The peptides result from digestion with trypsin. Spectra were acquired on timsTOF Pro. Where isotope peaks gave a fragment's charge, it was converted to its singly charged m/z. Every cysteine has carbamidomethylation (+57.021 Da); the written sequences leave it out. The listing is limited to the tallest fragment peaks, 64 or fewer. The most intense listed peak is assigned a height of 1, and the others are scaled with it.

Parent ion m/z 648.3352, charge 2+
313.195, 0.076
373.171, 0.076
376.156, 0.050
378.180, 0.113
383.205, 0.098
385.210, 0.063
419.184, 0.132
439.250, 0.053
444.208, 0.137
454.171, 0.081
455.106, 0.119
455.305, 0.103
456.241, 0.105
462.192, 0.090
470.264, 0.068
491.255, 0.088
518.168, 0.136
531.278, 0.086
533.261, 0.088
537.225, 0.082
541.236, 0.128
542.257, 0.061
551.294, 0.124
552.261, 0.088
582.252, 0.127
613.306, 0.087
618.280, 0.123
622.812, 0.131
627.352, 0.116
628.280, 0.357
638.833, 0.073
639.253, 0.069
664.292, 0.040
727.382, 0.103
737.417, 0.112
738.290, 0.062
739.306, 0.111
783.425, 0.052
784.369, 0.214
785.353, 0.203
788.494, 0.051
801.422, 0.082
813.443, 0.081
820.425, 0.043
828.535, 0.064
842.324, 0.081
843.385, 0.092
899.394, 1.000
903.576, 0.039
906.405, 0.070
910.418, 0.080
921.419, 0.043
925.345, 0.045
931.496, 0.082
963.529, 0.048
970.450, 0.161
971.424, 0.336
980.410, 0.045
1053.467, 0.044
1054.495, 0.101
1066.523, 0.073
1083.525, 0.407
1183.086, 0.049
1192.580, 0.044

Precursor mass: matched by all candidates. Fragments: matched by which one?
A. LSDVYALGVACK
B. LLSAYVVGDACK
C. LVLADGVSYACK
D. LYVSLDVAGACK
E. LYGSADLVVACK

Select C (LVLADGVSYACK). Per candidate, the matched b and y ions number 1 for A, 1 for B, 7 for C, 1 for D and 1 for E.

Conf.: 99%
Annotated peaks: 378.180: y3, 533.261: y10-H2O(2+), 541.236: y4, 542.257: y10(2+), 628.280: y5, 737.417: b8-H2O, 784.369: y7, 899.394: y8, 1083.525: y10